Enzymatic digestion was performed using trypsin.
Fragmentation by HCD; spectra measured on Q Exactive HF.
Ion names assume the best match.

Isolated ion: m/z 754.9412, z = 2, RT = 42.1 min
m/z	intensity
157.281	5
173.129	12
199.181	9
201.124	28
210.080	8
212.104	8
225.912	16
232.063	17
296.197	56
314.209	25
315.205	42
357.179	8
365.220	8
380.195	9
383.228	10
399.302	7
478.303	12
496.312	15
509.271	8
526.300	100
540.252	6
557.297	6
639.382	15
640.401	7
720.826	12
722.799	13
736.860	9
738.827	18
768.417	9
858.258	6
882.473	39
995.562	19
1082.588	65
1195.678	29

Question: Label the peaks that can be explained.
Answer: y3 +PAK 315.205; y5 +PN 526.300; y6 +I 639.382; y7 +E 768.417; y8 +N 882.473; y9 +I 995.562; y10 +S 1082.588; y11 +L 1195.678; b2 +LS 201.124; b3 +I 314.209; y5-NH3 509.271; b3-H2O 296.197; b5-H2O 496.312; a2 173.129; internal-PN 212.104; internal-INE 357.179; internal-PNPA 380.195

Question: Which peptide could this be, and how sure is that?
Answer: LSILSINEIPNPAK (confidence 99%)

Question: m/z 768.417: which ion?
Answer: Peak at m/z 768.417, assigned y7: the last 7 residues (EIPNPAK), charge 1+.

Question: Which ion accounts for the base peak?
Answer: Peak at m/z 526.300, assigned y5: the last 5 residues (PNPAK), charge 1+.